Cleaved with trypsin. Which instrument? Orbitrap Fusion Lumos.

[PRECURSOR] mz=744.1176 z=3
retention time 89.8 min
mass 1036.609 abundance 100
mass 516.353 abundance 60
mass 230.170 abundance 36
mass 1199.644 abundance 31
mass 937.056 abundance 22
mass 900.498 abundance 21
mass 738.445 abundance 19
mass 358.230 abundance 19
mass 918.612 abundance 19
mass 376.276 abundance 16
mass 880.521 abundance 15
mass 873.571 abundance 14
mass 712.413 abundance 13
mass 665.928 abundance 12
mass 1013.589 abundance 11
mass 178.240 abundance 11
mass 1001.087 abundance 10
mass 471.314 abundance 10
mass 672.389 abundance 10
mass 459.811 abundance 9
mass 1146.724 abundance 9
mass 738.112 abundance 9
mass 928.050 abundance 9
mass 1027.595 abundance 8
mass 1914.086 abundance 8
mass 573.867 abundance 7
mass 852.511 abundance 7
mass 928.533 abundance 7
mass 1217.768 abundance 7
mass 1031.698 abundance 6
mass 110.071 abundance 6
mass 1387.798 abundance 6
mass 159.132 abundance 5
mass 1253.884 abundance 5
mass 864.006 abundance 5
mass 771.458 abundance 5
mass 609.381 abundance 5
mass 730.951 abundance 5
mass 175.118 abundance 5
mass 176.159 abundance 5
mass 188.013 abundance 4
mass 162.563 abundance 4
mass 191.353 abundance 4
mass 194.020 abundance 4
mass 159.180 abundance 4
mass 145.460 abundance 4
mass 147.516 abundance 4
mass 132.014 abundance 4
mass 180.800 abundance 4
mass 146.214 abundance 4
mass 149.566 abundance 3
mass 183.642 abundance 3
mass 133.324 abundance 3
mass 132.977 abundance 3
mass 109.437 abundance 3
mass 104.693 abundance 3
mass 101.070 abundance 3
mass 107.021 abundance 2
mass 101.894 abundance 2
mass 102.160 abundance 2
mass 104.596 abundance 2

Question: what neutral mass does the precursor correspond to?
That works out to 2229.331 Da: (m/z − 1.00728) × 3.

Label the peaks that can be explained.
101.07 = Imm-Q | 230.17 = whole tag | 358.23 = b1 | 376.28 = y1 | 459.81 = y4++ | 471.31 = b2 | 516.35 = y5++ | 573.87 = y6++ | 609.38 = y7++ | 665.93 = y8++ | 672.39 = b5 | 738.11 = precursor-H2O+++ | 738.45 = precursor-NH3+++ | 771.46 = b6 | 864.01 = b13++ | 880.52 = y13++ | 900.50 = b7 | 918.61 = y4 | 937.06 = y14++ | 1013.59 = b8 | 1031.70 = y5 | 1146.72 = y6 | 1199.64 = b10 | 1217.77 = y7

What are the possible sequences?
#1 (tmt)-QLGGSVELADIGK(tmt)QK(tmt)	99%

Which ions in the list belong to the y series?
y1, y4, y5, y6, y7, y8, y13 and y14.